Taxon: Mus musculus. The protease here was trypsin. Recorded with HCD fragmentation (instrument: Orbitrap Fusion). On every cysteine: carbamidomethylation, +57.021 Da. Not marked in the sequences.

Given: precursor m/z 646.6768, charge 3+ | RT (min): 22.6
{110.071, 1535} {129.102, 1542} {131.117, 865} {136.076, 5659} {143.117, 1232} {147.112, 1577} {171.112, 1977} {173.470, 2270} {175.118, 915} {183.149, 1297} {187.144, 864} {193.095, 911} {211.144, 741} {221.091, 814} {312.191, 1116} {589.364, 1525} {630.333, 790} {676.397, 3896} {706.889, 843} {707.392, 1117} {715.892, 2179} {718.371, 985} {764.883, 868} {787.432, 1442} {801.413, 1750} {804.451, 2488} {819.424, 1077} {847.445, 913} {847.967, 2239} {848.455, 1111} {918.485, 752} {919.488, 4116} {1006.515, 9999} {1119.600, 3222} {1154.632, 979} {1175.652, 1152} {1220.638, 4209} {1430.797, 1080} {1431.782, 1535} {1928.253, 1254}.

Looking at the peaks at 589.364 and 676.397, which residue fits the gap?
The distance between the peaks is 87.033, which fits the residue mass of serine (S), 87.032.

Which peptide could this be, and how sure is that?
IGYSSPLTLSDQSSK(+114.04)IK [99%]

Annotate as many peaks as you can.
| m/z | ion |
|---|---|
| 147.11 | y1+ |
| 589.36 | y4+ |
| 676.40 | y5+ |
| 804.45 | y6+ |
| 919.49 | y7+ |
| 1006.52 | y8+ |
| 1119.60 | y9+ |
| 1220.64 | y10+ |
| 1430.80 | y12+ |
| 715.89 | y12++ |
| 171.11 | b2+ |
| 718.37 | b7+ |
| 819.42 | b8+ |
| 129.10 | y1-H2O+ |
| 787.43 | y6-NH3+ |
| 706.89 | y12-H2O++ |
| 707.39 | y12-NH3++ |
| 801.41 | b8-H2O+ |
| 143.12 | a2+ |
| 183.15 | int. PL-CO |
| 193.10 | int. GY-CO |
| 211.14 | int. PL |
| 221.09 | int. GY |
| 312.19 | int. PLT |
| 136.08 | imm Y |

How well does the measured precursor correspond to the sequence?
The error is -1.0 ppm, given a calculated m/z of 646.6775.

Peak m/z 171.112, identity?
The ion at m/z 171.112 is b2+, corresponding to the first 2 residues (IG), charge 1+.